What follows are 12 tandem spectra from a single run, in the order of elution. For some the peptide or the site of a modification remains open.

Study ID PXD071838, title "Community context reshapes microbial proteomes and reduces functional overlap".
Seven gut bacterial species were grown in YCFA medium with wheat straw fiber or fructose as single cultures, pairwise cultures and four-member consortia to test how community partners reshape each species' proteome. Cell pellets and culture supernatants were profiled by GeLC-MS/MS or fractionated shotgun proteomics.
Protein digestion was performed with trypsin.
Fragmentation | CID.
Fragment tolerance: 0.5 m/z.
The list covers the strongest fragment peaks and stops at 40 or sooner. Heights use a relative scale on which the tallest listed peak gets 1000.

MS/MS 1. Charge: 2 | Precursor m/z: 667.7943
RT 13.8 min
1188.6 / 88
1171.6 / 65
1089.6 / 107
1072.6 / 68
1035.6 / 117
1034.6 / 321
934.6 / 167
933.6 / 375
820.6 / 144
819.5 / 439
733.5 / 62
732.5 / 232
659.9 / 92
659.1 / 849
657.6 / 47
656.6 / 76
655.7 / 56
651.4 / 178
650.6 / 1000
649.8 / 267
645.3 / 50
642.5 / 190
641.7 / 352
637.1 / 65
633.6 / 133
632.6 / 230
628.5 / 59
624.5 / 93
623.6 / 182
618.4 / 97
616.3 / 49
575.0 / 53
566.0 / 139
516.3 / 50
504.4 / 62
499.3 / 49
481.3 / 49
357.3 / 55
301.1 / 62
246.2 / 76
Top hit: AN(+0.98)NTNSNNEEVK 55%; or ANN(+0.98)TNSNNEEVK 40%
Too few site-determining ions to place the modification firmly.
Protein: LPXTG-motif cell wall anchor domain-containing protein (SAMN02745229_03947, A0A1M6FNZ2); Protein's organism: Butyrivibrio fibrisolvens
Ions assigned for the first candidate: 246.2 is y2 | 301.1 is b3 | 357.3 is y3-H2O | 499.3 is b5-NH3 | 504.4 is y4 | 516.3 is b5 | 566.0 is y10-H2O 2+ | 575.0 is y10 2+ | 618.4 is y5 | 632.6 is y11 2+ | 659.1 is parent-H2O 2+ | 732.5 is y6 | 733.5 is y6 13C | 819.5 is y7 | 820.6 is y7 13C | 933.6 is y8 | 934.6 is y8 13C | 1034.6 is y9 | 1035.6 is y9 13C | 1072.6 is b10-NH3 | 1089.6 is b10 | 1171.6 is b11-NH3 | 1188.6 is b11

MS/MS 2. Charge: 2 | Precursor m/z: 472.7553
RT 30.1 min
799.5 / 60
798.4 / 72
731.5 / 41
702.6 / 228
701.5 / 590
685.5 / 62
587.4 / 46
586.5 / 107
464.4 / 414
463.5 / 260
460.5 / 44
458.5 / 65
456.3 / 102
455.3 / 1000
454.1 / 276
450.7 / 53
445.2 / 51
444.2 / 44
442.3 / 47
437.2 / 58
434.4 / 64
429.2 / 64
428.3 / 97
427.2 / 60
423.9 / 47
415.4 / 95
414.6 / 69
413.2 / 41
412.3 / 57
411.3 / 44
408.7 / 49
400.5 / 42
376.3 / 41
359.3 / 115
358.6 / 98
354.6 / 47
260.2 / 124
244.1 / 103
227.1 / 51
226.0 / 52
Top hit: DQNQ(+0.98)VVLK 75%; or DQN(+0.98)QVVLK 20%
Too few site-determining ions to place the modification firmly.
Protein: Multifunctional fusion protein (secD, A0A1M6EX27); Protein's organism: Butyrivibrio fibrisolvens
Ions assigned for the first candidate: 244.1 is b2 | 260.2 is y2 | 359.3 is y3 | 415.4 is y7 2+ | 458.5 is y4 | 586.5 is b5 | 685.5 is b6 | 701.5 is y6 | 702.6 is y6 13C | 798.4 is b7

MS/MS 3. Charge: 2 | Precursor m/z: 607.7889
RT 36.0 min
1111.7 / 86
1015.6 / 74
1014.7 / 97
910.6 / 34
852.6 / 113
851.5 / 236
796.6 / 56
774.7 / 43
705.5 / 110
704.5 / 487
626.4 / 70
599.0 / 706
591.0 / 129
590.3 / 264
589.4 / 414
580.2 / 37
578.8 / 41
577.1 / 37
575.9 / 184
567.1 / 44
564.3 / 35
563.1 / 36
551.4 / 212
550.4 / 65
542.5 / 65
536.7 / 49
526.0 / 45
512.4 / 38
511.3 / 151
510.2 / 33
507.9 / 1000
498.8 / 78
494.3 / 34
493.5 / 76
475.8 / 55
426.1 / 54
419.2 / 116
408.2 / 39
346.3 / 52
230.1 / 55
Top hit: LSYM(+15.99)N(+0.98)GINTGK 98%
Formula: C51H83N13O19S; Calculated mass: 1213.5649 Da; Error: -1.4 ppm; Share of listed intensity explained: 73%; Protein: Ech hydrogenase subunit A (SAMN02745229_01569, A0A1M5YMR2); Protein's organism: Butyrivibrio fibrisolvens
Ions assigned: 346.3 is b3-H2O | 419.2 is y4 | 498.8 is y9-H2O 2+ | 507.9 is y9 2+ | 511.3 is b4 | 512.4 is b4 13C | 551.4 is y10 2+ | 589.4 is y6 | 599.0 is parent-H2O 2+ | 626.4 is b5 | 704.5 is y7 | 705.5 is y7 13C | 796.6 is b7 | 851.5 is y8 | 852.6 is y8 13C | 910.6 is b8 | 1014.7 is y9 | 1015.6 is y9 13C

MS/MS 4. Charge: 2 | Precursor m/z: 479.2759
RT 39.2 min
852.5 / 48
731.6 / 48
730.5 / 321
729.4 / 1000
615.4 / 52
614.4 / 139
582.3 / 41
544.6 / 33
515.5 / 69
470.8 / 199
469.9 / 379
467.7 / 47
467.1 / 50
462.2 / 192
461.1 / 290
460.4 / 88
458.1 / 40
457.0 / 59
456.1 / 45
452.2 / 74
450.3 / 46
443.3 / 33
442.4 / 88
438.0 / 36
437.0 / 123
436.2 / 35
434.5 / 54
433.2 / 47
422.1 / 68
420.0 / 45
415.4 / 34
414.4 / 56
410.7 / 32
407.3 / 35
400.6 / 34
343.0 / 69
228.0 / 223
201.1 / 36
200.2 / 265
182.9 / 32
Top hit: NIDVTPGLK picked at isotope +1 98%
Formula: C42H73N11O14; Calculated mass: 955.5338 Da; Share of listed intensity explained: 56%; Protein: Ribosome hibernation promoting factor (hpf, A0A1M6DHM2); Protein's organism: Butyrivibrio fibrisolvens
Ions assigned: 200.2 is a2 | 228.0 is b2 | 343.0 is b3 | 442.4 is b4 | 443.3 is b4 13C | 469.9 is parent-H2O 2+ | 614.4 is y6 | 615.4 is y6 13C | 729.4 is y7 | 730.5 is y7 13C

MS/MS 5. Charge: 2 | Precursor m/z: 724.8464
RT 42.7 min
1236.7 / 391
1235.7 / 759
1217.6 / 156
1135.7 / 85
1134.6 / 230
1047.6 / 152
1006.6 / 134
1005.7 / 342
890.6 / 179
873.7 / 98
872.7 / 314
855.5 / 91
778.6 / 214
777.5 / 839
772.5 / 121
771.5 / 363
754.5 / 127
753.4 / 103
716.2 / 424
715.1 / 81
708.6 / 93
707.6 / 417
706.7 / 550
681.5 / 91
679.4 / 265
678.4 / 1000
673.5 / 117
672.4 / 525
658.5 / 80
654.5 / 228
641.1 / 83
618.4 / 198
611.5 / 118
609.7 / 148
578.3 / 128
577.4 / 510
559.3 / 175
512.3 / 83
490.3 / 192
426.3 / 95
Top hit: NVTEDIVTSEEGR 99%
Formula: C58H97N17O26; Calculated mass: 1447.6791 Da; Error: -0.6 ppm; Share of listed intensity explained: 82%; Protein: LPXTG-motif cell wall anchor domain-containing protein/fimbrial isopeptide formation D2 domain-containing protein (SAMN02745229_01516, A0A1M5YIL5); Protein's organism: Butyrivibrio fibrisolvens
Ions assigned: 426.3 is b4-H2O | 490.3 is y4 | 559.3 is b5 | 577.4 is y5 | 578.3 is y5 13C | 618.4 is y11 2+ | 654.5 is b6-H2O | 672.4 is b6 | 673.5 is b6 13C | 678.4 is y6 | 679.4 is y6 13C | 716.2 is parent-H2O 2+ | 753.4 is b7-H2O | 754.5 is b7-NH3 | 771.5 is b7 | 772.5 is b7 13C | 777.5 is y7 | 778.6 is y7 13C | 855.5 is b8-NH3 | 872.7 is b8 | 873.7 is b8 13C | 890.6 is y8 | 1005.7 is y9 | 1006.6 is y9 13C | 1134.6 is y10 | 1135.7 is y10 13C | 1217.6 is b11 | 1235.7 is y11 | 1236.7 is y11 13C

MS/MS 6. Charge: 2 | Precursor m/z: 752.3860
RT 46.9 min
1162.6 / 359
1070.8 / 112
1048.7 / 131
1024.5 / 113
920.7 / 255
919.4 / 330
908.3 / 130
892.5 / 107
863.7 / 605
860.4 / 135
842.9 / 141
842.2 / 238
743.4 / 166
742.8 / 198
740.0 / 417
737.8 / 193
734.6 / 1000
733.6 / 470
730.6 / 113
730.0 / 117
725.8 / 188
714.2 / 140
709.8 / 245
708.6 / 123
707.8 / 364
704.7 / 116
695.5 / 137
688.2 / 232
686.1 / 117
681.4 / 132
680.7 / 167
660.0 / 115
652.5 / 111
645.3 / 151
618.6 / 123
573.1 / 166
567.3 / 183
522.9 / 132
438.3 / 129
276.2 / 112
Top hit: ELVNESVN(+0.98)QTLTR 95%; or ELVNESVNQ(+0.98)TLTR 5%
Too few site-determining ions to place the modification firmly.
Formula: C62H106N18O25; Calculated mass: 1502.7577 Da; Error: -0.1 ppm; Share of listed intensity explained: 26%; Protein: Multifunctional fusion protein (secD, A0A1M6EX27); Protein's organism: Butyrivibrio fibrisolvens
Ions assigned for the first candidate: 276.2 is y2 | 438.3 is b4-H2O | 567.3 is b5-H2O | 618.6 is y5 | 688.2 is y12 2+ | 733.6 is y6 | 743.4 is parent-H2O 2+ | 919.4 is y8 | 1048.7 is y9 | 1162.6 is y10

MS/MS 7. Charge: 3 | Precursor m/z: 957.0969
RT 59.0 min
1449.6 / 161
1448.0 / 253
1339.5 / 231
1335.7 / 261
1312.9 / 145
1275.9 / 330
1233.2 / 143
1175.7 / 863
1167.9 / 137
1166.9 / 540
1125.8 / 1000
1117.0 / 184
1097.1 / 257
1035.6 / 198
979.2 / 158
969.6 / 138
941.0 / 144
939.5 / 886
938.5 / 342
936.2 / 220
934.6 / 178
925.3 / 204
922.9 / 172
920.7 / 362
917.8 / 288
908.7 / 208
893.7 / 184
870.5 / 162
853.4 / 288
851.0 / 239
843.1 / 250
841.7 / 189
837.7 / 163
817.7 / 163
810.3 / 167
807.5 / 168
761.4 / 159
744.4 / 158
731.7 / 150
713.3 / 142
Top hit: none found

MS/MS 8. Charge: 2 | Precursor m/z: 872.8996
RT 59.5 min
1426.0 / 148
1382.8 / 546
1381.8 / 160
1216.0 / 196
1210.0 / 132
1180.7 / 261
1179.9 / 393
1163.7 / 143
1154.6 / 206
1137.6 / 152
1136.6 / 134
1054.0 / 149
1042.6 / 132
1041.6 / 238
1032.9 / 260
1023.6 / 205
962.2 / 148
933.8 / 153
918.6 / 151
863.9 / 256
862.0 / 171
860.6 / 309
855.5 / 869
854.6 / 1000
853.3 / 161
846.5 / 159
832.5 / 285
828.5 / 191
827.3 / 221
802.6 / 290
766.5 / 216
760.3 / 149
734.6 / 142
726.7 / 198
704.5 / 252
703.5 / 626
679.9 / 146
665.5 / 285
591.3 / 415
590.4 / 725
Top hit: M(+15.99)NTSDFDDVISTNLR picked at isotope +1 99%
Formula: C71H114N20O29S; Calculated mass: 1742.7781 Da; Share of listed intensity explained: 31%; Protein: 3-oxoacyl-[acyl-carrier-protein] reductase (SAMN02745229_03179, A0A1M6BKQ4); Protein's organism: Butyrivibrio fibrisolvens
Ions assigned: 590.4 is y5 | 703.5 is y6 | 704.5 is y6 13C | 802.6 is y7 | 827.3 is b7 | 1041.6 is b9 | 1042.6 is b9 13C | 1136.6 is b10-H2O | 1154.6 is b10 | 1179.9 is y10 | 1381.8 is y12

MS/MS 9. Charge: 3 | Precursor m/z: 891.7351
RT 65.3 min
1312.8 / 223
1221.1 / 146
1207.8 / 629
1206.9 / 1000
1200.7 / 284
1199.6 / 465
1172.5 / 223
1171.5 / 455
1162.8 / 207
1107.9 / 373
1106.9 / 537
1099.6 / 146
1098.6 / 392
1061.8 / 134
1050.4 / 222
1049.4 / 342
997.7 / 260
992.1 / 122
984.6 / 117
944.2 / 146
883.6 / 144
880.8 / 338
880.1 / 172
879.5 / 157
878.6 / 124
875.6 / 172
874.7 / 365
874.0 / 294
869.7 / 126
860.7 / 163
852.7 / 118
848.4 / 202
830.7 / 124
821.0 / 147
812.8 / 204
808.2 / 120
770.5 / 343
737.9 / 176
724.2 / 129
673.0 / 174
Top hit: FNAEDN(+0.98)GYHVNVITTNLEEYDSK 50%; or FNAEDNGYHVN(+0.98)VITTNLEEYDSK 25%; or something else 25%
Too few site-determining ions to place the modification firmly.
Ions assigned for the first candidate: 737.9 is b13 2+ | 770.5 is y6 | 883.6 is y7 | 997.7 is y8 | 1049.4 is b9 or y18 2+ | 1098.6 is y9 | 1099.6 is y9 13C | 1106.9 is y19 2+ | 1171.5 is y20 2+ | 1199.6 is y10 | 1200.7 is y10 13C | 1206.9 is y21 2+ | 1312.8 is y11

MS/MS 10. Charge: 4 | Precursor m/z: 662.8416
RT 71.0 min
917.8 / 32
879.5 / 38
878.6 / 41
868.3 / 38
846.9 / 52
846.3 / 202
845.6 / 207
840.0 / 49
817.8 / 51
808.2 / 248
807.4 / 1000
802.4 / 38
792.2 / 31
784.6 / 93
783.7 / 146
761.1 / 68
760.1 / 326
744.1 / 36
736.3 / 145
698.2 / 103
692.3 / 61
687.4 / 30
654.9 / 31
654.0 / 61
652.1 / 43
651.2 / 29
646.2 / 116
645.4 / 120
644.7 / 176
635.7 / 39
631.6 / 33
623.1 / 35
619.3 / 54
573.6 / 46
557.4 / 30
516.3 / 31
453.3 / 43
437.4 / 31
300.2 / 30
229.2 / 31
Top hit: LDAAADEKVTFDQVIAVNDDKELK picked at isotope +1 65%; or LDAAADEKVTFDQVIAVN(+0.98)DDKELK 10%; or LDAAADEKVTFDQ(+0.98)VIAVNDDKELK 10%; or something else 15%
Protein: Large ribosomal subunit protein bL21 (rplU, A0A1M5ZGJ6); Protein's organism: Butyrivibrio fibrisolvens
Ions assigned for the first candidate: 229.2 is b2 | 300.2 is b3 | 516.3 is y9 2+ | 557.4 is b6 | 736.3 is y19 3+ | 760.1 is y20 3+ | 783.7 is y21 3+ | 807.4 is y22 3+ | 845.6 is y23 3+

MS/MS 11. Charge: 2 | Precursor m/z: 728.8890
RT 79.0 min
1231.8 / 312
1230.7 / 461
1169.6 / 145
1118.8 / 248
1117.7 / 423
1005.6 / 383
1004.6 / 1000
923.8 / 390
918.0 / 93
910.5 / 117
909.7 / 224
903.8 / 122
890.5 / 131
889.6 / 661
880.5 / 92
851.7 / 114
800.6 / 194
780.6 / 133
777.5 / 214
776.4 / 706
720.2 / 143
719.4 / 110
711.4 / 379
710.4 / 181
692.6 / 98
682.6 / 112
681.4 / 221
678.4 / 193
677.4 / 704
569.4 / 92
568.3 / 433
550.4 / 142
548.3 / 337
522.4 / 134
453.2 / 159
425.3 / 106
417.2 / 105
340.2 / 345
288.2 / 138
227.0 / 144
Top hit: PELLDLVEMEIR 99%
Formula: C64H109N15O21S; Calculated mass: 1455.7643 Da; Error: -0.6 ppm; Share of listed intensity explained: 78%; Protein: Elongation factor Tu (tuf, A0A1M5ZS90); Protein's organism: Butyrivibrio fibrisolvens
Ions assigned: 227.0 is b2 | 288.2 is y2 | 340.2 is b3 | 417.2 is y3 | 425.3 is a4 | 453.2 is b4 | 548.3 is y4 | 550.4 is b5-H2O or y9-H2O 2+ | 568.3 is b5 | 569.4 is b5 13C | 677.4 is y5 | 678.4 is y5 13C | 681.4 is b6 | 682.6 is b6 13C | 720.2 is parent-H2O 2+ | 776.4 is y6 | 777.5 is y6 13C | 780.6 is b7 | 889.6 is y7 | 890.5 is y7 13C | 1004.6 is y8 | 1005.6 is y8 13C | 1117.7 is y9 | 1118.8 is y9 13C | 1169.6 is b10 | 1230.7 is y10 | 1231.8 is y10 13C

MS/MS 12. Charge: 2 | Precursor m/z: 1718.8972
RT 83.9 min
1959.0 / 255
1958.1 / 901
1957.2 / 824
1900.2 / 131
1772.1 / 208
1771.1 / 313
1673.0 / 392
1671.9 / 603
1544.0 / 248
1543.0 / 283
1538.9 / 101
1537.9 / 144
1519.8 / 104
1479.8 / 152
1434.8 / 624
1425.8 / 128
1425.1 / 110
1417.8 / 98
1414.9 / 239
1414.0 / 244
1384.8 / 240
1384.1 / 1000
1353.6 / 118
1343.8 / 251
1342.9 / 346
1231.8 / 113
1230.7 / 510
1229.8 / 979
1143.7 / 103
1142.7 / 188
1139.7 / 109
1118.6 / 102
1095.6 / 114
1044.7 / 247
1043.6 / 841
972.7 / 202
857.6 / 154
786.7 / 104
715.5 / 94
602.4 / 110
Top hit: INILDTPGFFDFVGEVEEAISVADAAIIVVSGK picked at isotope +1 98%
Formula: C158H247N35O50; Calculated mass: 3434.7861 Da; Share of listed intensity explained: 82%; Protein: Elongation factor G (SAMN02745229_02341, A0A1M5ZJ88); Protein's organism: Butyrivibrio fibrisolvens
Ions assigned: 602.4 is y6 | 715.5 is y7 | 786.7 is y8 | 857.6 is y9 | 972.7 is y10 | 1043.6 is y11 | 1044.7 is y11 13C | 1118.6 is b10 | 1142.7 is y12 | 1143.7 is y12 13C | 1229.8 is y13 | 1230.7 is y13 13C | 1342.9 is y14 | 1343.8 is y14 13C | 1384.1 is y27 2+ | 1414.0 is y15 | 1414.9 is y15 13C | 1479.8 is b13 | 1519.8 is b14-NH3 | 1543.0 is y16 | 1544.0 is y16 13C | 1671.9 is y17 | 1673.0 is y17 13C | 1771.1 is y18 | 1772.1 is y18 13C | 1900.2 is y19 | 1957.2 is y20 | 1958.1 is y20 13C